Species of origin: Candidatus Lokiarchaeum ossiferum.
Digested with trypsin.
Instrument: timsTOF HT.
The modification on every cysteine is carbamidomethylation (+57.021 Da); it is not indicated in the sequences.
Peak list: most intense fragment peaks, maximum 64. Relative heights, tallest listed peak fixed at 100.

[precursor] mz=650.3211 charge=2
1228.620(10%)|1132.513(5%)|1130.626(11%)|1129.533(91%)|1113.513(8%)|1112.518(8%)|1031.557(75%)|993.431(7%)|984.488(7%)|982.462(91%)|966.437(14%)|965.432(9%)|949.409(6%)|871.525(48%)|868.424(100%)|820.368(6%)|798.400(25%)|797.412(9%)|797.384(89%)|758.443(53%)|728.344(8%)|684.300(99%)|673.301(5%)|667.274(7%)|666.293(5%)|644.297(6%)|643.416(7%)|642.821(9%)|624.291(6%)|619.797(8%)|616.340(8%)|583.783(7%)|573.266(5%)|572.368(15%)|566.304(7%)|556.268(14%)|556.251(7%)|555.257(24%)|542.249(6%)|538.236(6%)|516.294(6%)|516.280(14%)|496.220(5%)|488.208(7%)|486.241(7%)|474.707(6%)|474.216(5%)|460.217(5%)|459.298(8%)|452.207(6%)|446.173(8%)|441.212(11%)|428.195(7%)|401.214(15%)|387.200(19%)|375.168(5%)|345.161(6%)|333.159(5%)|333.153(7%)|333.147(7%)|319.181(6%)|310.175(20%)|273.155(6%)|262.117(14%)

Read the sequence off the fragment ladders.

The 2+ precursor at m/z 650.3211 corresponds to a neutral mass of 1298.628 Da.

We read the y series from the C-terminus, starting from water plus a proton (19.018):
y2 310.175: +291.157 = a gap that could be K + Y
y3 441.212: +131.037 = M
y4 555.257: +114.045 = N
y5 684.300: +129.043 = E
y6 797.384: +113.084 = L/I
y7 868.424: +71.040 = A
y8 982.462: +114.038 = N
y9 1129.533: +147.071 = F
The whole peptide (MH+) lies 170.10 above the last y ion, matching a gap that could be A + V, or G + L/I

From these steps alone: [170.10]FNALENM[291.157]. Read L as L or I.

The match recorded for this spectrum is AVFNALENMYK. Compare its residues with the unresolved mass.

AV accounts for the 170.10 gap (calc. 170.106).
YK accounts for the 291.157 gap (calc. 291.158).
Whole peptide: calculated 1298.633 Da, measured 1298.628.

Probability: 99%
Assigned peaks:
mz,ion
868.424,y7
684.300,y5
1129.533,y9
982.462,y8
797.384,y6
555.257,y4
310.175,y2
262.117,int FN
556.268,y9-H2O^2
441.212,y3
965.432,y8-NH3
616.340,b6
333.153,int FNA
667.274,y5-NH3
538.236,y4-NH3
666.293,y5-H2O